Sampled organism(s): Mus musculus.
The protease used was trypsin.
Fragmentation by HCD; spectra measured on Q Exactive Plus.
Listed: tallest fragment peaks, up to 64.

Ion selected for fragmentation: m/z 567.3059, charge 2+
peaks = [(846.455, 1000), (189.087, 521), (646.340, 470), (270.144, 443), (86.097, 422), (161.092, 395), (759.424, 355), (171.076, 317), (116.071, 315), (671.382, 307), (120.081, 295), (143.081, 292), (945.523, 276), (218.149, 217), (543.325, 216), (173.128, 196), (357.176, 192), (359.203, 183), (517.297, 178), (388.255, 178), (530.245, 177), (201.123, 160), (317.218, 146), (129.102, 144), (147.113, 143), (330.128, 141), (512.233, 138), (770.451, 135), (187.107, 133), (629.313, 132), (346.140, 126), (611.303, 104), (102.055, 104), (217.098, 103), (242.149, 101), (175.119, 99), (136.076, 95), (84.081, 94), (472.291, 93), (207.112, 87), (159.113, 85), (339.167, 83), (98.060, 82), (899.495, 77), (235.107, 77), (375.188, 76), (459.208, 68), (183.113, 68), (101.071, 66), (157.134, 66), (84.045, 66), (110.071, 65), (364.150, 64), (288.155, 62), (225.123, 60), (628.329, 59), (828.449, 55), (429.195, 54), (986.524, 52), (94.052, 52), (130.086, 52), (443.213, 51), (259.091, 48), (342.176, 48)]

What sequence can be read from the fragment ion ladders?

The precursor appears at m/z 567.3059 with charge 2+; its neutral mass is 1132.597 Da.

Stepping through the y ions from the C-terminus, beginning from water plus a proton (19.018):
y1 147.113: +128.095 = K
y2 218.149: +71.036 = A
y3 317.218: +99.069 = V
y4 388.255: +71.037 = A
y5 517.297: +129.042 = E
y6 646.340: +129.043 = E
y7 759.424: +113.084 = L/I
y8 846.455: +87.031 = S
y9 945.523: +99.068 = V
MH+ exceeds the last y ion by 188.08, corresponding to a mass that would fit G + M, or S + T

b series | from N-terminus | start H+ (1.007):
b2 189.087: +188.080 = a mass that would fit G + M, or S + T
b3 288.155: +99.068 = V
b4 375.188: +87.033 = S

Partial sequence: {188.080}VSLEEAVAK. I and L are not distinguished.

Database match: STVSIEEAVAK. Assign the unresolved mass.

ST weighs 188.080, for the gap of 188.080.
Calculated mass 1132.598 Da; observed 1132.597 Da.

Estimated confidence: secure, 99%
Ion assignments:
y1 +K: 147.113
y2 +A: 218.149
y3 +V: 317.218
y4 +A: 388.255
y5 +E: 517.297
y6 +E: 646.340
y7 +I: 759.424
y8 +S: 846.455
y9 +V: 945.523
b2 +ST: 189.087
b3 +V: 288.155
b4 +S: 375.188
y1-H2O: 129.102
y1-NH3: 130.086
y2-NH3: 201.123
y6-H2O: 628.329
y6-NH3: 629.313
y8-H2O: 828.449
b2-H2O: 171.076
b3-H2O: 270.144
b4-H2O: 357.176
a2: 161.092
int(VS-CO): 159.113
int(VS): 187.107
int(AVA): 242.149
int(EE): 259.091
int(EEA): 330.128
int(EEAV): 429.195
int(IEEA): 443.213
int(SIEE): 459.208
imm E-H2O: 84.045
imm K-NH3: 84.081
imm L/I: 86.097
imm E: 102.055